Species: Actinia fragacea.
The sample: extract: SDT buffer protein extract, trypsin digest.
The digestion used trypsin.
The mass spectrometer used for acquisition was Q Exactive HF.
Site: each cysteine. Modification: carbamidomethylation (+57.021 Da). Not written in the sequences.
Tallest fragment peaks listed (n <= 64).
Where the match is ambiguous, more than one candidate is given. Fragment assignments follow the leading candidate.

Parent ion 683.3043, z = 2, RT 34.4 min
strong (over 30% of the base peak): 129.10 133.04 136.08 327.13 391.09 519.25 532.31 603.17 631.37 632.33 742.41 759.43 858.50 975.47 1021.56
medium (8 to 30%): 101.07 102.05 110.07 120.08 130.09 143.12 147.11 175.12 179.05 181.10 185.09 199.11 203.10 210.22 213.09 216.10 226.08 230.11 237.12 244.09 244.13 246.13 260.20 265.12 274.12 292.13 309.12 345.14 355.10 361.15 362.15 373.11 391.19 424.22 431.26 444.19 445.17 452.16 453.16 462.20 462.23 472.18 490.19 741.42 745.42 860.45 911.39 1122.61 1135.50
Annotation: y1 +R 175.12, y3 +TD 391.19, y4 +A 462.23, y5 +G 519.25, y6 +L 632.33, y7 +I 745.42, y8 +D 860.45, y9 +D 975.47, y10 +C 1135.50, b2-H2O 213.09, b3-H2O 373.11, b5-H2O 603.17, a1 102.05, a2 203.10, internal GAT 230.11, internal GATD 345.14, internal CDD 391.09, imm(C(cam)) 133.04
Best candidate: ETCDDILGATDR
Match probability: 99%
Modifications: only the fixed ones
Formula: C53H88N16O24S
Precursor mass error: +4.6 ppm
Intensity explained: 37%
Bonds covered: 9 of 11
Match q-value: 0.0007
Residues the ladder does not order: E1-T2, T10-D11